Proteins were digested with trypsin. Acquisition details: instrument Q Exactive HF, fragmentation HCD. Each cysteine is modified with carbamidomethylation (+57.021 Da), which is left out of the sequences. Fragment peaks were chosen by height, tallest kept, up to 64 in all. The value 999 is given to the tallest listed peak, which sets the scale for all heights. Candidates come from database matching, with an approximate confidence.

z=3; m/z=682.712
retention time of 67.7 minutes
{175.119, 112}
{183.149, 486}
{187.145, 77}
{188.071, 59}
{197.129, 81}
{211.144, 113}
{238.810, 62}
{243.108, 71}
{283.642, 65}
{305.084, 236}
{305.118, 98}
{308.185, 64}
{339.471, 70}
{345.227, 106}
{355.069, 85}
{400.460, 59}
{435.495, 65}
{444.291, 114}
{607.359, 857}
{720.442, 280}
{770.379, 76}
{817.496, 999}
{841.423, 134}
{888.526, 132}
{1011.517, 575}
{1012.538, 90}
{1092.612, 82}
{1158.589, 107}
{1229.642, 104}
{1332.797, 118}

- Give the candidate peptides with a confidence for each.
  #1 AAVYALHDLGFAPIYVVAR (99%)

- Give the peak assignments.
  y_1 175.119
y_3 345.227
y_4 444.291
y_5 607.359
y_6 720.442
y_7 817.496
y_8 888.526
y_10 1092.612
b_8 841.423
b_10 1011.517
b_11 1158.589
b_12 1229.642
internal PI-CO 183.149
internal PI 211.144

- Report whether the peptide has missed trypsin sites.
  No, none.

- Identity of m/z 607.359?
  That peak, m/z 607.359, is y_5: the last 5 residues (YVVAR), charge 1+.